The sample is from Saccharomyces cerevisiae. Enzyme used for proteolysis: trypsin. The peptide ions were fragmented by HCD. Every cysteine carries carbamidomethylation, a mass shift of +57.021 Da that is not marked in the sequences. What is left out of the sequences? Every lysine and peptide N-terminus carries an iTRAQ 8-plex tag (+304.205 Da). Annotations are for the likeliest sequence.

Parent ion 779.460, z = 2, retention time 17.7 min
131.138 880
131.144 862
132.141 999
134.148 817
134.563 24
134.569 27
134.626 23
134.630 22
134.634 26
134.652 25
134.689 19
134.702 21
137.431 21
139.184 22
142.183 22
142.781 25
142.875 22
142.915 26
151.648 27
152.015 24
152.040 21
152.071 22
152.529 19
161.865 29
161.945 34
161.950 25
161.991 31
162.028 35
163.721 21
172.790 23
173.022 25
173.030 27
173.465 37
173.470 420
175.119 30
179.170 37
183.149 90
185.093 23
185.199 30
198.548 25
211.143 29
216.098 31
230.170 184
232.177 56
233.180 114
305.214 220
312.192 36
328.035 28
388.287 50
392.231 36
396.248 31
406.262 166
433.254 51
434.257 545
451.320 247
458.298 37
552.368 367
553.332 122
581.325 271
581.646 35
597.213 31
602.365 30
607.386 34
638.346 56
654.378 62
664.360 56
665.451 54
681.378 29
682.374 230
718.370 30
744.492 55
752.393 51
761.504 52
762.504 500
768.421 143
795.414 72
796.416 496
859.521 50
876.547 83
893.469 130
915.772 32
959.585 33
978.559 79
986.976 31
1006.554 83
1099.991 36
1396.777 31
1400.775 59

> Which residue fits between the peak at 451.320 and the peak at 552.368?
The residue mass of threonine (T) is 101.048, which matches the gap of 101.048.

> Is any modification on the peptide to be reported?
No reportable modification.

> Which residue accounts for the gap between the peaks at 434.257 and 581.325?
Measured gap 147.068 versus residue mass 147.068: a match to phenylalanine (F).

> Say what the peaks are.
451.320 (y1 +K), 552.368 (y2 +T), 665.451 (y3 +I), 762.504 (y4 +P), 876.547 (y5 +N), 434.257 (b1 +E), 581.325 (b2 +F), 682.374 (b3 +T), 796.416 (b4 +N), 893.469 (b5 +P), 1006.554 (b6 +I), 744.492 (y4-H2O), 859.521 (y5-NH3), 959.585 (y6-H2O), 664.360 (b3-H2O), 406.262 (a1), 553.332 (a2), 654.378 (a3), 768.421 (a4), 978.559 (a6), 312.192 (PIT internal), 305.214 (tag ion)

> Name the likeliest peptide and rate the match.
EFTNPITK - 0.99

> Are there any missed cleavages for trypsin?
It has none.

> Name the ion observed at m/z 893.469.
The signal at m/z 893.469 corresponds to b5, namely the first 5 residues (EFTNP), charge 1+.

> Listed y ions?
y1, y2, y3, y4 and y5.